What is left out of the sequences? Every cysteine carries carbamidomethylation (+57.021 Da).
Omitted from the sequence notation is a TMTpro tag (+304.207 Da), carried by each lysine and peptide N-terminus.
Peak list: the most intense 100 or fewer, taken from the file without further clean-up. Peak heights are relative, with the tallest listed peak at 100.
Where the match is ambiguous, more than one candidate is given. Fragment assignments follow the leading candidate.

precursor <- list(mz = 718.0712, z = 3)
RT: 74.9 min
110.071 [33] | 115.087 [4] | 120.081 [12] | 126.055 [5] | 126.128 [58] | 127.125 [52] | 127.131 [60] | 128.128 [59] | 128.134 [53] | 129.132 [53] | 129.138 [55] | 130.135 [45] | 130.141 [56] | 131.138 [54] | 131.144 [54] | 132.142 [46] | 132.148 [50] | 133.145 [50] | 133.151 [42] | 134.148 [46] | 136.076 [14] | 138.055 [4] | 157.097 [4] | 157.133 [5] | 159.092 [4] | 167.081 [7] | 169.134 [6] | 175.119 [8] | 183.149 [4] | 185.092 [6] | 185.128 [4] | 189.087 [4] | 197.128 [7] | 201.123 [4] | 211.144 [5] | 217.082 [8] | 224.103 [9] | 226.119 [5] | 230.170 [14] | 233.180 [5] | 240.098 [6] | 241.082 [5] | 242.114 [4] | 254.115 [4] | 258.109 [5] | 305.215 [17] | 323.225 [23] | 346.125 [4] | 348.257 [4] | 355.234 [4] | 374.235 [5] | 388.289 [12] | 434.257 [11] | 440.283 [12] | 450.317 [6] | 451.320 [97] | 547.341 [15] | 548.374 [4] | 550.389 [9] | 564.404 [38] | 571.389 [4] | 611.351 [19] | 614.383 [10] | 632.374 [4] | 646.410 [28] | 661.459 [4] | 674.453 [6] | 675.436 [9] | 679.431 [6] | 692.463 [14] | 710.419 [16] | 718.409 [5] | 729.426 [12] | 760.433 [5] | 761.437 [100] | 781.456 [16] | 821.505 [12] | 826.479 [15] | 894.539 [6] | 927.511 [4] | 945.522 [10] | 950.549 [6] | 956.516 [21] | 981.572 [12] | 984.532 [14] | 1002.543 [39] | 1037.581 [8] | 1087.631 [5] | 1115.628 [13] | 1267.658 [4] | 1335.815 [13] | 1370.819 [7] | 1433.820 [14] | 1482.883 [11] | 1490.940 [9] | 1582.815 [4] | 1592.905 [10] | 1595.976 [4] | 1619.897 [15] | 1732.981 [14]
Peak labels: 451.320 y1, 564.404 y2, 692.463 y3, 821.505 y4, 950.549 y5, 1037.581 y6, 434.257 b1, 547.341 b2, 646.410 b3, 761.437 b4, 945.522 b6, 1002.543 b7, 1115.628 b8, 674.453 y3-H2O, 675.436 y3-NH3, 927.511 b6-H2O, 984.532 b7-H2O, 1087.631 a8, 157.097 internal PS-CO, 167.081 internal PS-H2O, 185.092 internal PS, 189.087 internal SE-CO, 201.123 internal LS, 217.082 internal SE, 224.103 internal PSG-H2O, 240.098 internal EQ-H2O, 242.114 internal PSG, 258.109 internal EQ, 346.125 internal SEE, 305.215 intact tag, 126.128 reporter ion, 127.125 reporter ion, 127.131 reporter ion, 128.128 reporter ion, 128.134 reporter ion, 129.132 reporter ion, 129.138 reporter ion, 130.135 reporter ion, 130.141 reporter ion, 131.138 reporter ion, 131.144 reporter ion, 132.142 reporter ion, 132.148 reporter ion, 133.145 reporter ion, 133.151 reporter ion, 134.148 reporter ion
ID: ELVDPSGLSEEQLK (99%)
Mods: only the fixed ones; Chemical formula: C82[13C]14H160N18[15N]4O32; Mass error: -0.1 ppm; Intensity explained: 73%; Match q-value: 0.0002; Taxon: Rattus norvegicus; Neutral mass: 2151.192 Da; Residues the ladder does not order: P5-S6

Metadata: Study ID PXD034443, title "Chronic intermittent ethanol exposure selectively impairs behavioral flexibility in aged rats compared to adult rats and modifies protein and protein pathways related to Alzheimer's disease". The specimen is from Rattus norvegicus. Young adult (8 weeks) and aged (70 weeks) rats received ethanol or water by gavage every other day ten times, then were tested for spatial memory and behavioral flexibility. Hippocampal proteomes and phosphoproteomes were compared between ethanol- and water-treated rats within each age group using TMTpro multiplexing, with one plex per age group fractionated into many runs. The proteins were cleaved with trypsin. Note that the instrument was Q Exactive HF.